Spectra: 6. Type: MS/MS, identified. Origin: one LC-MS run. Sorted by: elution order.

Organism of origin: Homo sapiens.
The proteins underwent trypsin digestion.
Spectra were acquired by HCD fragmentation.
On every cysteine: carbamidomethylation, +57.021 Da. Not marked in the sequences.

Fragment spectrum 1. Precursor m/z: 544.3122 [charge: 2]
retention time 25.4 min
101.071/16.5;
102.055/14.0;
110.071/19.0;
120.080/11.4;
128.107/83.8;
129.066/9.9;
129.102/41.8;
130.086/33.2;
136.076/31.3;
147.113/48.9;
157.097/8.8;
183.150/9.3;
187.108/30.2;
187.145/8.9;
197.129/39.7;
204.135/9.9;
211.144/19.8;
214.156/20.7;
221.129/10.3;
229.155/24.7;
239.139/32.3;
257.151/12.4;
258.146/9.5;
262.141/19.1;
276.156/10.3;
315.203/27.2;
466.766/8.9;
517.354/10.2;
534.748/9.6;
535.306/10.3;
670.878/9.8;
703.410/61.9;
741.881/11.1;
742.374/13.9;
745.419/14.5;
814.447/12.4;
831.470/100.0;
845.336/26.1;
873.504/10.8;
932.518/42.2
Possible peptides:
* [+42.0106]-LTQGETLRK: firm
Mods: acetylation on the N-terminus
Explained intensity: 59%
Precursor neutral mass: 1086.610 Da
Fragment matches:
| m/z | ion |
|---|---|
| 101.07 | Q immonium |
| 102.06 | E immonium |
| 128.11 | a1 |
| 129.10 | y1-H2O |
| 130.09 | y1-NH3 |
| 147.11 | y1 |
| 229.16 | a2 |
| 239.14 | b2-H2O |
| 257.15 | b2 |
| 466.77 | y8(2+) |
| 517.35 | y4 |
| 535.31 | prec-H2O(2+) |
| 703.41 | y6 |
| 814.45 | y7-NH3 |
| 831.47 | y7 |
| 932.52 | y8 |

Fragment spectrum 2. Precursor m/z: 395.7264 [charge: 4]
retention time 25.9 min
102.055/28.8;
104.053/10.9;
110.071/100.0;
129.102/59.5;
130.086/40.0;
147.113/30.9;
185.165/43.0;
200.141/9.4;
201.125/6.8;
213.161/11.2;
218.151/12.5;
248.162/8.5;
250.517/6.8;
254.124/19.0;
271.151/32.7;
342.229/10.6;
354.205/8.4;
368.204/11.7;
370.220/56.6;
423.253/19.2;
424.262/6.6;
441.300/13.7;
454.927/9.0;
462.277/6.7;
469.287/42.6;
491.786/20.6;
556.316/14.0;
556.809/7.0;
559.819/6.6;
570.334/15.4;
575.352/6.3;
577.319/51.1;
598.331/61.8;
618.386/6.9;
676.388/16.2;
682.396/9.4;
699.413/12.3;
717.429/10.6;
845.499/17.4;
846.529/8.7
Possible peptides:
* NRVVEHNIRIMAK: firm
Mods: none
Explained intensity: 75%
Precursor neutral mass: 1578.876 Da
Fragment matches:
| m/z | ion |
|---|---|
| 102.06 | E immonium |
| 104.05 | M immonium |
| 110.07 | H immonium |
| 129.10 | y1-H2O |
| 130.09 | y1-NH3 |
| 147.11 | y1 |
| 200.14 | y2-H2O |
| 201.13 | y2-NH3 |
| 218.15 | y2 |
| 254.12 | b2-NH3 |
| 271.15 | b2 |
| 342.23 | a3 |
| 368.20 | b6(2+) |
| 370.22 | b3 |
| 423.25 | y7(2+) |
| 454.93 | b11(3+) |
| 462.28 | y4 |
| 469.29 | b4 |
| 491.79 | y8(2+) |
| 556.32 | y9(2+) |
| 559.82 | b9(2+) |
| 570.33 | a5 |
| 598.33 | b5 |
| 618.39 | y5 |
| 845.50 | y7 |

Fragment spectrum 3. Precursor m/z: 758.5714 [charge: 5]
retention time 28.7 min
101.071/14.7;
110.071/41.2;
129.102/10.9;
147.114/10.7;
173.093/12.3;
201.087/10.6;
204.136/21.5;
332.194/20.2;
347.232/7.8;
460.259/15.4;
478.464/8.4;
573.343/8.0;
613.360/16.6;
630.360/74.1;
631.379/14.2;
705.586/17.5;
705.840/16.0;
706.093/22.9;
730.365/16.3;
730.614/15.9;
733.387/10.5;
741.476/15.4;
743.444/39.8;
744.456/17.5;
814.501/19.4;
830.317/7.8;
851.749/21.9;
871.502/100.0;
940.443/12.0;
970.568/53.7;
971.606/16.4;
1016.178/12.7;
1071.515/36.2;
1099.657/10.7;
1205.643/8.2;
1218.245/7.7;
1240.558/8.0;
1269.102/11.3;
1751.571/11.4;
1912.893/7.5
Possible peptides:
* AEEEQRAGAEPGTRPSLARSDDNDHEVGALGLQQGK: good
Mods: none
Explained intensity: 57%
Precursor neutral mass: 3787.821 Da
Fragment matches:
| m/z | ion |
|---|---|
| 101.07 | Q immonium |
| 110.07 | H immonium |
| 129.10 | y1-H2O |
| 147.11 | y1 |
| 173.09 | a2 |
| 201.09 | b2 |
| 204.14 | y2 |
| 332.19 | y3 |
| 460.26 | y4 |
| 573.34 | y5 |
| 630.36 | y6 |
| 733.39 | y14(2+) |
| 743.44 | y7 |
| 871.50 | y9 |
| 970.57 | y10 |
| 1016.18 | y30(3+) |

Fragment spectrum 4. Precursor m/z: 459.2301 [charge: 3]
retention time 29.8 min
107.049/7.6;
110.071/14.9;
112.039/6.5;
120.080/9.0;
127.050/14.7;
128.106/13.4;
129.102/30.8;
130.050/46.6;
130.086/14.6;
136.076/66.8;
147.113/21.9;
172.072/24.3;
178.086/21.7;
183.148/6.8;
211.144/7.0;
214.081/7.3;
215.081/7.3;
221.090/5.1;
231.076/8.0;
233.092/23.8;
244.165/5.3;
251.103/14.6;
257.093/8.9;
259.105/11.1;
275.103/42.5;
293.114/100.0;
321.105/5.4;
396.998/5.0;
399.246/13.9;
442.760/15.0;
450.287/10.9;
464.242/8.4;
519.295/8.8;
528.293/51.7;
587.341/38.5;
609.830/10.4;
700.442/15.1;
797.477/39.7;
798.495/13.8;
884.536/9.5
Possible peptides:
* [+42.0106]-DYGNSPLHRFK: firm
Mods: acetylation on the N-terminus
Explained intensity: 70%
Precursor neutral mass: 1374.668 Da
Fragment matches:
| m/z | ion |
|---|---|
| 110.07 | H immonium |
| 120.08 | F immonium |
| 129.10 | y1-H2O |
| 130.05 | a1 |
| 130.09 | y1-NH3 |
| 136.08 | Y immonium |
| 147.11 | y1 |
| 172.07 | GN internal |
| 183.15 | PL-CO internal |
| 211.14 | PL internal |
| 259.11 | GNS internal |
| 293.11 | a2 |
| 321.11 | b2 |
| 399.25 | y6(2+) |
| 442.76 | y7(2+) |
| 450.29 | y3 |
| 519.30 | y9-H2O(2+) |
| 528.29 | y9(2+) |
| 587.34 | y4 |
| 609.83 | y10(2+) |
| 797.48 | y6 |

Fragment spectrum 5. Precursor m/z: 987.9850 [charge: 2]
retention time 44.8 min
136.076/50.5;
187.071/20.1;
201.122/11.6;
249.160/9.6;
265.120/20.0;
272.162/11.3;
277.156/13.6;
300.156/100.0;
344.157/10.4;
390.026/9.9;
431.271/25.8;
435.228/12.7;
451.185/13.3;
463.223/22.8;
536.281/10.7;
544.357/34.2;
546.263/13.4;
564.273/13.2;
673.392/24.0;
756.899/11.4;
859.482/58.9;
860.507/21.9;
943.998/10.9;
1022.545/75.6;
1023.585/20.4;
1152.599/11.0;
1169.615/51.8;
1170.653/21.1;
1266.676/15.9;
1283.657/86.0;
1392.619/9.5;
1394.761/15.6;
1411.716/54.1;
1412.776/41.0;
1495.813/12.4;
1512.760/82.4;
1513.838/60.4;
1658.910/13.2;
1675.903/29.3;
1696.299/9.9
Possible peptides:
* ADIYTQNFYWELRQK: firm
Mods: none
Explained intensity: 70%
Precursor neutral mass: 1973.955 Da
Fragment matches:
| m/z | ion |
|---|---|
| 136.08 | Y immonium |
| 187.07 | b2 |
| 249.16 | IY-CO internal |
| 265.12 | YT internal |
| 272.16 | a3 |
| 277.16 | IY internal |
| 300.16 | b3 |
| 344.16 | TQN internal |
| 431.27 | y3 |
| 435.23 | a4 |
| 463.22 | b4 |
| 544.36 | y4 |
| 546.26 | b5-H2O |
| 564.27 | b5 |
| 673.39 | y5 |
| 859.48 | y6 |
| 1022.55 | y7 |
| 1152.60 | y8-NH3 |
| 1169.62 | y8 |
| 1283.66 | y9 |
| 1411.72 | y10 |
| 1512.76 | y11 |

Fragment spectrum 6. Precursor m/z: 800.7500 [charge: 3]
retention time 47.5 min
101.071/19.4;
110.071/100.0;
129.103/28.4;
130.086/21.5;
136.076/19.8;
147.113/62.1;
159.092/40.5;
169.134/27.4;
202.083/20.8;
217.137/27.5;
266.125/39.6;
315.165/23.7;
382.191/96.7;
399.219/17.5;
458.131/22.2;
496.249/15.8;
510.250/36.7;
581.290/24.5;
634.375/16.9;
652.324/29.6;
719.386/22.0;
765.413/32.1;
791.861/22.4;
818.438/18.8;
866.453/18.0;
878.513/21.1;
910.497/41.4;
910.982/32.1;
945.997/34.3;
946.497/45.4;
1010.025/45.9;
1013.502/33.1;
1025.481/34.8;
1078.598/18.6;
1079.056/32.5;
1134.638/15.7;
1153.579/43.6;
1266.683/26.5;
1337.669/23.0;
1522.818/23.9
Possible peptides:
* LMHQAALLGQALQDSRNYGWK: good
Mods: none
Explained intensity: 61%
Precursor neutral mass: 2399.228 Da
Fragment matches:
| m/z | ion |
|---|---|
| 101.07 | Q immonium |
| 110.07 | H immonium |
| 129.10 | y1-H2O |
| 130.09 | y1-NH3 |
| 136.08 | Y immonium |
| 147.11 | y1 |
| 159.09 | W immonium |
| 217.14 | a2 |
| 266.13 | HQ internal |
| 382.19 | b3 |
| 510.25 | b4 |
| 581.29 | b5 |
| 652.32 | b6 |
| 765.41 | b7 |
| 866.45 | y15-NH3(2+) |
| 946.00 | y17(2+) |
| 946.50 | y17(2+) isotope |
| 1010.03 | y18(2+) |
| 1025.48 | y8 |
| 1337.67 | y11 |